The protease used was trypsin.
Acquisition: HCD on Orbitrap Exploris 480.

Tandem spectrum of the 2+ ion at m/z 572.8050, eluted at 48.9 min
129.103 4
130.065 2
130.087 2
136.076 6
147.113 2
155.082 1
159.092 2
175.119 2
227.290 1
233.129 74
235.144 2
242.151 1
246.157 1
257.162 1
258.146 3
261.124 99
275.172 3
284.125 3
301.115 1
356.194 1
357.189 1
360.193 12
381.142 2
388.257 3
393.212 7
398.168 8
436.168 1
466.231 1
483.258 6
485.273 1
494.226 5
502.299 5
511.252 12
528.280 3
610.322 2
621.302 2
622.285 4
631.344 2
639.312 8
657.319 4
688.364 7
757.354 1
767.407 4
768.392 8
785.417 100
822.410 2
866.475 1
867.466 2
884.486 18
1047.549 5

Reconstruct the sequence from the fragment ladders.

The precursor sits at m/z 572.8050 with charge 2+, so the neutral mass is 1143.595 Da.

y series read C-terminus first; origin at water plus a proton (19.018):
y1 147.113: +128.095 = K
y2 275.172: +128.059 = Q
y3 388.257: +113.085 = L/I
y4 502.299: +114.042 = N
y5 631.344: +129.045 = E
y6 688.364: +57.020 = G
y7 785.417: +97.053 = P
y8 884.486: +99.069 = V
y9 1047.549: +163.063 = Y
Last y ion to whole peptide (MH+): 97.05 = P

b fragments, read from the N-terminus, starting with one proton (1.007):
b2 261.124: +260.117 = a gap, perhaps L/I + M(+15.99), or P + Y
b3 360.193: +99.069 = V
b? 757.354: +397.161 = a stretch of undetermined residues
Mass difference, last b ion to MH+ minus H2O: 369.24 = a stretch of undetermined residues

The matching sequence is PYVPGENLQK, which has a calculated mass of 1143.592 Da. Caveat: nothing in these steps tells L from I.

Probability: 99%
Annotation:
129.103 y1-H2O
130.087 y1-NH3
136.076 imm Y
147.113 y1
155.082 internal PG
233.129 a2
242.151 internal LQ
257.162 y2-H2O
258.146 y2-NH3
261.124 b2
275.172 y2
284.125 internal PGE
301.115 internal GEN
356.194 internal NLQ
360.193 b3
388.257 y3
393.212 y7 2+
398.168 internal PGEN
485.273 y4-NH3
502.299 y4
511.252 internal PGENL
631.344 y5
639.312 internal PGENLQ
688.364 y6
757.354 b7
767.407 y7-H2O
768.392 y7-NH3
785.417 y7
866.475 y8-H2O
867.466 y8-NH3
884.486 y8
1047.549 y9